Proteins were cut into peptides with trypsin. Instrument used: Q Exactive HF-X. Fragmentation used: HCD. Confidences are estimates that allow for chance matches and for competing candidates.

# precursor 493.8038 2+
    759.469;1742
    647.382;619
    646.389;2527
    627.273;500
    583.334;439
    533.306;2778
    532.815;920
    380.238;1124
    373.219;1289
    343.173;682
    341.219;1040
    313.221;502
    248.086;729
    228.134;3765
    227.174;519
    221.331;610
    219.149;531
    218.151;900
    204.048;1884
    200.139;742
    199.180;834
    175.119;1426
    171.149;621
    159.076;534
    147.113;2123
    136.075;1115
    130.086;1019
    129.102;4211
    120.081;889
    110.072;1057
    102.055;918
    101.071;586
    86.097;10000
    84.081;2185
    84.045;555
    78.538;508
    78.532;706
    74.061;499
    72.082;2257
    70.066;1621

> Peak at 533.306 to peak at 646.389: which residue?
The spacing of 113.083 matches leucine or isoleucine (L/I), whose residue mass is 113.084.

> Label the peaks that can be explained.
147.113	y1
533.306	y4
646.389	y5
759.469	y6
380.238	y6^2
228.134	b3
341.219	b4
129.102	y1-H2O
130.086	y1-NH3
200.139	a3
313.221	a4
199.180	IL-CO internal
227.174	IL internal
74.061	T immonium
84.045	E-H2O immonium
84.081	K-NH3 immonium
86.097	L/I immonium
102.055	E immonium

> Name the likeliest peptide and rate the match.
{"GGILITERK": 0.99}

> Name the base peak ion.
That peak, m/z 86.097, is L/I immonium: the immonium ion of leucine or isoleucine.